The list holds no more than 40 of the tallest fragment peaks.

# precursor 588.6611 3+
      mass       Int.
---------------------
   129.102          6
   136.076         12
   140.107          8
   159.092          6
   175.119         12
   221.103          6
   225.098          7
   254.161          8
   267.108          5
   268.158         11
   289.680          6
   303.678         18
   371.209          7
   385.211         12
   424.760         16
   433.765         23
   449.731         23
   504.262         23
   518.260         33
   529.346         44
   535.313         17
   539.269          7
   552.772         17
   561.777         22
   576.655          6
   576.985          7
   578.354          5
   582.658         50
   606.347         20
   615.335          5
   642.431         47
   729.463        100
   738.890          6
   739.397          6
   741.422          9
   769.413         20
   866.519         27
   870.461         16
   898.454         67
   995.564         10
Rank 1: LRQHAYEHSLGK[+56.0262]LR, probable
Monoisotopic mass: 1762.9591 Da | Mass error: +1.4 ppm | Backbone bonds with an ion: 9 of 13 | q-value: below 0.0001 | From protein: Perilipin-3 (PLIN3, O60664) | Position in protein: 246-259 | Measured neutral mass: 1762.961 Da | Stretches of unproven order: L1-H4, G11-K12
Matched peaks:
136.08 immonium Y
175.12 y1
225.10 internal HS
267.11 internal EH
268.16 b4++
303.68 b5++
385.21 b6++
424.76 y7-H2O++
433.77 y7++
449.73 b7++
518.26 b8++
529.35 y4
535.31 b4
552.77 b9-H2O++
561.78 b9++
578.35 a5
582.66 precursor-H2O+++
606.35 b5
615.34 y10++
642.43 y5
729.46 y6
738.89 b12++
739.40 b12++ M+1
741.42 a6
769.41 b6
866.52 y7
870.46 a7
898.45 b7
995.56 y8

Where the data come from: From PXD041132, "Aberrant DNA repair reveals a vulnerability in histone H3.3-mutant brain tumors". The sample under study is from Homo sapiens. Conditions of this sample: strain: U2OS; material: cells (histone gel bands from total extract). Proteins were cut into peptides with trypsin. Instrument and fragmentation method: Q Exactive HF, HCD.